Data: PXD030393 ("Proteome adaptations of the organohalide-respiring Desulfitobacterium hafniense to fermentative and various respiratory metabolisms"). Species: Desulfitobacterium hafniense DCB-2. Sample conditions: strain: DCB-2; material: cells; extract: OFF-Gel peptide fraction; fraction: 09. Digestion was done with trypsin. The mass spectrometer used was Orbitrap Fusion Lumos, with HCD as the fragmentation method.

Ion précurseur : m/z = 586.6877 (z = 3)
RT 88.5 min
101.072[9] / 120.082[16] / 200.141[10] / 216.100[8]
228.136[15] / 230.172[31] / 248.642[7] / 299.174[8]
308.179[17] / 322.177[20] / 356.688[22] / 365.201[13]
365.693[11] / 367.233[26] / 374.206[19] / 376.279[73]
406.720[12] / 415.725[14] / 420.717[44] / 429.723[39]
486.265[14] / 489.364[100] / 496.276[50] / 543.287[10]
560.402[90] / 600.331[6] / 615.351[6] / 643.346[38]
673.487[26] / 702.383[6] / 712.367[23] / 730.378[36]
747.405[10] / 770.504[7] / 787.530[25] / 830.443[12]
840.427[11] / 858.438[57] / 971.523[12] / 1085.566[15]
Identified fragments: 101.072 = immonium Q, 120.082 = immonium F, 200.141 = int. LN-CO, 216.100 = int. SQ, 228.136 = int. LN, 230.172 = intact tag, 248.642 = b_2(2+), 299.174 = int. NLA, 322.177 = b_3(2+), 356.688 = b_4-H2O(2+), 365.693 = b_4(2+), 367.233 = b_1, 376.279 = y_1, 420.717 = b_5-H2O(2+), 429.723 = b_5(2+), 486.265 = b_6(2+), 489.364 = y_2, 496.276 = b_2, 543.287 = b_7(2+), 560.402 = y_3, 615.351 = a_3, 643.346 = b_3, 673.487 = y_4, 702.383 = a_4, 712.367 = b_4-H2O, 730.378 = b_4, 770.504 = y_5-NH3, 787.530 = y_5, 830.443 = a_5, 840.427 = b_5-H2O, 858.438 = b_5, 971.523 = b_6, 1085.566 = b_7
Likeliest peptide: [TMT6plex]-HEFSQLNLALK[TMT6plex]
Confidence in the match: secure
Alternative assignments: nothing close
Monoisotopic mass: 1757.0241 Da
Mass error: +9.7 ppm
Matched intensity: 91%
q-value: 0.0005
Taxon: Desulfitobacterium hafniense
Precursor neutral mass: 1757.041 Da
Order not fixed by the main ion series: none